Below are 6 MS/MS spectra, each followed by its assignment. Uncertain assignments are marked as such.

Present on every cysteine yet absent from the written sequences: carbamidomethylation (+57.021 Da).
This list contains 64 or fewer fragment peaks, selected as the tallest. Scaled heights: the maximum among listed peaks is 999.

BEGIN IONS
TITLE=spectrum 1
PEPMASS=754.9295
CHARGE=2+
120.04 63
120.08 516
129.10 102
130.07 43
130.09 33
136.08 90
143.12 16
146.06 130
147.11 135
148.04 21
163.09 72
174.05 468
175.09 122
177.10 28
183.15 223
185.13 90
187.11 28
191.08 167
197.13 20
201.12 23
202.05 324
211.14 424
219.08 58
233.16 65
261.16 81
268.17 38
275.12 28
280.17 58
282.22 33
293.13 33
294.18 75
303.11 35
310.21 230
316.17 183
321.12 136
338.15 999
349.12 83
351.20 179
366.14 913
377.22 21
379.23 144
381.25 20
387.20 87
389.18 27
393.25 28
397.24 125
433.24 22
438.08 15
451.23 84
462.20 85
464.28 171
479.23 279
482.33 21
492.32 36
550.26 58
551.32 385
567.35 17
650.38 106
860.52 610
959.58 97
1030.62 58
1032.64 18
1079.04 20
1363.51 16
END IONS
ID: W[+31.9898]FLAVPLVSLGFK
P(correct): 0.90
Runners-up: none in contention
Molecular formula: C76H113N15O17; Protein: NADH dehydrogenase [ubiquinone] 1 alpha subcomplex subunit 9, mitochondrial (Ndufa9, Q9DC69); Measured neutral mass: 1507.844 Da
Assigned peaks: imm F at 120.08 | y1-H2O at 129.10 | y1-NH3 at 130.09 | y1 at 147.11 | internal PL-CO at 183.15 | internal LA at 185.13 | internal VS at 187.11 | a1 at 191.08 | internal VP at 197.13 | internal SL at 201.12 | internal PL at 211.14 | internal FL-CO at 233.16 | internal FL at 261.16 | internal AVP at 268.17 | y2 at 294.18 | internal VPL at 310.21 | a2 at 338.15 | y3 at 351.20 | b2 at 366.14 | internal LAVP at 381.25 | internal PLVS at 397.24 | a3 at 451.23 | y4 at 464.28 | b3 at 479.23 | b4 at 550.26 | y5 at 551.32 | internal PLVSLG at 567.35 | y6 at 650.38 | y8 at 860.52 | y9 at 959.58 | y10 at 1030.62

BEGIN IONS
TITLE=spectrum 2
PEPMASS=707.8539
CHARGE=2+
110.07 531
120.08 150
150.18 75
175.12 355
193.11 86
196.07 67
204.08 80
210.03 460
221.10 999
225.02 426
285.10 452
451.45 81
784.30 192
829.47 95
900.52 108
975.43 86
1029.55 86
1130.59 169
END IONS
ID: M[+15.9949]HTEAAEVLLER
P(correct): 0.90
Runners-up: none in contention
Molecular formula: C59H99N17O21S; Protein: 3-hydroxyisobutyryl-CoA hydrolase, mitochondrial (Hibch, Q8QZS1); Measured neutral mass: 1413.693 Da; Specificity: one end was not made by the enzyme
Assigned peaks: imm H at 110.07 | y1 at 175.12 | b2-CH4SO at 221.10 | b2 at 285.10 | y7 at 829.47 | y8 at 900.52 | y9 at 1029.55 | y10 at 1130.59

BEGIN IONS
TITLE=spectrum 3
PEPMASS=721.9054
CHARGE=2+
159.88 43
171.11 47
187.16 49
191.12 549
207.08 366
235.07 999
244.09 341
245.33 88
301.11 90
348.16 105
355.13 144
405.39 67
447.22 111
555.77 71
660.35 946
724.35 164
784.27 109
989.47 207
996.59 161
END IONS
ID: M[+31.9898]ALVGLGVSHSVLK
P(correct): 0.40
Runners-up: none in contention
Measured neutral mass: 1441.796 Da
Assigned peaks: a2 at 207.08 | b2 at 235.07 | b3 at 348.16 | b4 at 447.22 | y10 at 996.59

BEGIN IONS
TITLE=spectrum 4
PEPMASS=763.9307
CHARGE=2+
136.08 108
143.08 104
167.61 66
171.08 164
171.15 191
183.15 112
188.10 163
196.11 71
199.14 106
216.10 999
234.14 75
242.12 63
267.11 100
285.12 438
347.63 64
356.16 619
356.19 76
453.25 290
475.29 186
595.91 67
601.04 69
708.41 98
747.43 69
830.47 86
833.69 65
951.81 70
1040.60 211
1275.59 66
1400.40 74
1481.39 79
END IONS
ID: NTSALPINQIAAVSK
P(correct): 0.90
Runners-up: none in contention
Molecular formula: C66H115N19O22; Protein: Trifunctional enzyme subunit alpha, mitochondrial (Hadha, Q8BMS1); Measured neutral mass: 1525.847 Da; Specificity: one end was not made by the enzyme
Assigned peaks: internal AA at 143.08 | a2 at 188.10 | b2 at 216.10 | y2 at 234.14 | b3-H2O at 285.12 | b4-H2O at 356.16 | internal INQ at 356.19 | internal PINQ at 453.25 | y5 at 475.29 | y8 at 830.47 | y10 at 1040.60

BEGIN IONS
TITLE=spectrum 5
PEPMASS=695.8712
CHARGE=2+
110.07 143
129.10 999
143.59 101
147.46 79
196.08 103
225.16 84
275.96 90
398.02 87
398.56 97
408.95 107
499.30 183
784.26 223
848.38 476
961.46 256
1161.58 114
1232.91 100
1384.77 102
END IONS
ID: KTTVLAM[+31.9898]DQVPR
P(correct): 0.35
Runners-up: none in contention
Measured neutral mass: 1389.728 Da
Assigned peaks: y4 at 499.30 | y7 at 848.38 | y8 at 961.46 | y10 at 1161.58

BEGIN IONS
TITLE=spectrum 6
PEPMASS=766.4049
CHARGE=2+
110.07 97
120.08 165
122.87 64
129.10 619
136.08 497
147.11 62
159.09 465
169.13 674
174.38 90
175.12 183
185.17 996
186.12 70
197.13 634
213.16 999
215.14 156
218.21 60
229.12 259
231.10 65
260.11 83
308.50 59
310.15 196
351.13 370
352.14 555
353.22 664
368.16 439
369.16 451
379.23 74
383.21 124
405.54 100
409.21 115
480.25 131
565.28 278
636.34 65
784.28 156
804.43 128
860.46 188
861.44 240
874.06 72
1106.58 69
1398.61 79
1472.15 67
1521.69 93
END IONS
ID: VLVETEGPAGVAVM[+31.9898]K
P(correct): 0.90
Runners-up: none in contention
Molecular formula: C66H114N16O23S; Protein: Enoyl-CoA delta isomerase 1, mitochondrial (Eci1, P42125); Measured neutral mass: 1530.795 Da
Assigned peaks: y1-H2O at 129.10 | y1 at 147.11 | a2 at 185.17 | b2 at 213.16 | y2 at 310.15 | y3 at 409.21 | y4 at 480.25 | y6 at 636.34 | y8 at 804.43

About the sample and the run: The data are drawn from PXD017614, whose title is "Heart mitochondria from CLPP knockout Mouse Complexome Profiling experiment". The biological source of the sample is Mus musculus. Protease used: trypsin. MS instrument: Q Exactive. Multiply charged fragments may be listed at their singly charged m/z, since the data were charge-deconvoluted.